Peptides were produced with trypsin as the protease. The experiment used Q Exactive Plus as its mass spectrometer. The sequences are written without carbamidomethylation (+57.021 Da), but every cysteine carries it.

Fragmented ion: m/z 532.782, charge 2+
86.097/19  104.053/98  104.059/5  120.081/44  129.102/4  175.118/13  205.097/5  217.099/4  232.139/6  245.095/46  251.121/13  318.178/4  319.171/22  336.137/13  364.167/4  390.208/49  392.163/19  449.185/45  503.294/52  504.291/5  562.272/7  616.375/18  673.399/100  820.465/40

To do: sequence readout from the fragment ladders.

A precursor at m/z 532.782 with charge 2+ means a neutral mass of 1063.549 Da.

y series, C-terminal end first, starting from the mass of water plus a proton (19.018):
y1 175.118: +156.100 = R
y2 232.139: +57.021 = G
y3 319.171: +87.032 = S
y4 390.208: +71.037 = A
y5 503.294: +113.086 = L/I
y6 616.375: +113.081 = L/I
y7 673.399: +57.024 = G
y8 820.465: +147.066 = F
From the final y ion to the full peptide (MH+): 244.09 = possibly M(+15.99) + P

Stepping through the b ions from the N-terminus, beginning from a proton (1.007):
b2 245.095: +244.088 = possibly D + E, or M(+15.99) + P
b3 392.163: +147.068 = F
b4 449.185: +57.022 = G
b5 562.272: +113.087 = L/I

Combined: [244.088]FGLLASGR. These steps give only the mass of each gap. Each L may be isoleucine.

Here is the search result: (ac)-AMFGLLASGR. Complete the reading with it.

(ac)-AM weighs 244.088, for the gap of 244.088.
The whole peptide comes to 1063.548 Da, against 1063.549 measured.

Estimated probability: 99%
Assigned peaks: y7 (673.399) | imm. M (104.053) | y5 (503.294) | y4 (390.208) | b2 (245.095) | b4 (449.185) | imm. F (120.081) | y8 (820.465) | y3 (319.171) | imm. L/I (86.097) | b3 (392.163) | y6 (616.375) | int(MFG) (336.137) | y1 (175.118) | b5 (562.272) | y2 (232.139) | int(FG) (205.097) | int(FGL) (318.178) | a3 (364.167) | a2 (217.099)